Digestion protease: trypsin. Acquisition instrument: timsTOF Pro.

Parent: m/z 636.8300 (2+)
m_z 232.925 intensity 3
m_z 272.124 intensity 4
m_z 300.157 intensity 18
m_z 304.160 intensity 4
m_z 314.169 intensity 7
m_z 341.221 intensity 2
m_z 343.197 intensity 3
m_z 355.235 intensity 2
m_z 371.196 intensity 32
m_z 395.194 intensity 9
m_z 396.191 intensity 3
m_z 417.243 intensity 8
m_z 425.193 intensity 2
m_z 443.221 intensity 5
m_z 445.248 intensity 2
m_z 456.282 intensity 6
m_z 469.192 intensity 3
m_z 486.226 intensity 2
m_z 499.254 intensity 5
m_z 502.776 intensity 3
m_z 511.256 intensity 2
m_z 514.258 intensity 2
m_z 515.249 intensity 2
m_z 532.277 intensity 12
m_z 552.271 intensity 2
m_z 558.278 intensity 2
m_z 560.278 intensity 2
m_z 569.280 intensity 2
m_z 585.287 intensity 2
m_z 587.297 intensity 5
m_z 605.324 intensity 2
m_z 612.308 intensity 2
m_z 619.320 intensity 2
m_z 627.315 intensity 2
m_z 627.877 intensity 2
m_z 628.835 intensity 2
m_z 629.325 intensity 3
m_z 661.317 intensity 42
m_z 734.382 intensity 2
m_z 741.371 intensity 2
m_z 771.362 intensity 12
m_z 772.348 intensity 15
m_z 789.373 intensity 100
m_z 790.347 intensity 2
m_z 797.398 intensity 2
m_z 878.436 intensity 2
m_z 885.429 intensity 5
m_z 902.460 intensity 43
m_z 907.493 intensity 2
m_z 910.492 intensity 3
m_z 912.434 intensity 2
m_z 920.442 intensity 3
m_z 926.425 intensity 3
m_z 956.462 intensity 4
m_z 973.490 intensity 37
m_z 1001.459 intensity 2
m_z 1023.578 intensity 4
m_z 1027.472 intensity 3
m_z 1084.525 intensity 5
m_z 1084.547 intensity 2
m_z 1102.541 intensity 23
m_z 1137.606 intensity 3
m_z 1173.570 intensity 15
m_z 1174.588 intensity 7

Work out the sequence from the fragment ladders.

The precursor has m/z 636.8300 and charge 2+, which gives a neutral mass of 1271.645 Da.

Here is the y series, read from the C-terminus and starting from water plus a proton (19.018):
y2 304.160: +285.142 = maybe E + R, or V + W; order not shown
y3 417.243: +113.083 = L/I
y4 532.277: +115.034 = D
y5 661.317: +129.040 = E
y6 789.373: +128.056 = Q
y7 902.460: +113.087 = L/I
y8 973.490: +71.030 = A
y9 1102.541: +129.051 = E
y10 1173.570: +71.029 = A
Last y -> MH+ (whole peptide): 99.08 = V

b series, N-terminal end first, starting from the mass of a proton (1.007):
b ion 300.157: +299.150 = maybe L/I + W; order not shown
b ion 371.196: +71.039 = A
b ion 741.371: +370.175 = an open gap

The steps fix VAEALQEDL<285.142>, where a mass stands for residues that they leave open. Any L could be I.

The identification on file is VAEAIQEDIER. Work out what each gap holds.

285.142 Da is ER, whose residues add up to 285.144.
The whole peptide comes to 1271.636 Da, against 1271.645 measured.

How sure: 0.99
Interpreted peaks: 272.12 is int(AEA) | 300.16 is b3 | 304.16 is y2 | 343.20 is a4 | 371.20 is b4 | 395.19 is y6++ | 417.24 is y3 | 443.22 is y7-NH3++ | 514.26 is y4-H2O | 515.25 is y4-NH3 | 532.28 is y4 | 587.30 is y10++ | 661.32 is y5 | 741.37 is b7 | 771.36 is y6-H2O | 772.35 is y6-NH3 | 789.37 is y6 | 885.43 is y7-NH3 | 902.46 is y7 | 956.46 is y8-NH3 | 973.49 is y8 | 1084.53 is y9-H2O | 1102.54 is y9 | 1173.57 is y10